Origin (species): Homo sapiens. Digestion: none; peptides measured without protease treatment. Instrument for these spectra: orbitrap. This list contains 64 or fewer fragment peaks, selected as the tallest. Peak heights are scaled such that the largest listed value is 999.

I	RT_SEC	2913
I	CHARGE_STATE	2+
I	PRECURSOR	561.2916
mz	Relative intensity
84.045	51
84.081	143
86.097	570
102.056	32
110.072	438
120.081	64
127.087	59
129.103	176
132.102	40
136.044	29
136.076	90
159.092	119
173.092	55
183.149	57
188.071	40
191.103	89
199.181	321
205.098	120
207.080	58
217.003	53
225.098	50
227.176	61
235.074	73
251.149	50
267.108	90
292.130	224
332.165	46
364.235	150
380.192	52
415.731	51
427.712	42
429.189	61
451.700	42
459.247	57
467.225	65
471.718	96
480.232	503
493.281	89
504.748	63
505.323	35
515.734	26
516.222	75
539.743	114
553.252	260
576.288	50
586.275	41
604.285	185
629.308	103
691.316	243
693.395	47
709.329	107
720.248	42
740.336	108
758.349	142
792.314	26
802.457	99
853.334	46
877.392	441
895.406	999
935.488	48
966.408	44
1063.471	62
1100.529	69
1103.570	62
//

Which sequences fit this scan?
IIHEISHSW
Certainty: secure
Runners-up: none

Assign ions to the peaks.
84.045 -> immonium E-H2O, 86.097 -> immonium L/I, 102.056 -> immonium E, 110.072 -> immonium H, 159.092 -> immonium W, 199.181 -> a2, 205.098 -> y1, 225.098 -> internal SH, 227.176 -> b2, 251.149 -> internal IH, 267.108 -> internal HE, 292.130 -> y2, 364.235 -> b3, 380.192 -> internal IHE, 415.731 -> b7++, 429.189 -> y3, 459.247 -> b8++, 467.225 -> internal HEIS, 493.281 -> b4, 504.748 -> y8++, 516.222 -> y4, 629.308 -> y5, 693.395 -> b6, 740.336 -> y6-H2O, 758.349 -> y6, 877.392 -> y7-H2O, 895.406 -> y7

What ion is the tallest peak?
The ion y7 gives the peak at m/z 895.406; it corresponds to the last 7 residues (HEISHSW), charge 1+.

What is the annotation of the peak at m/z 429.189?
The ion at m/z 429.189 is y3, corresponding to the last 3 residues (HSW), charge 1+.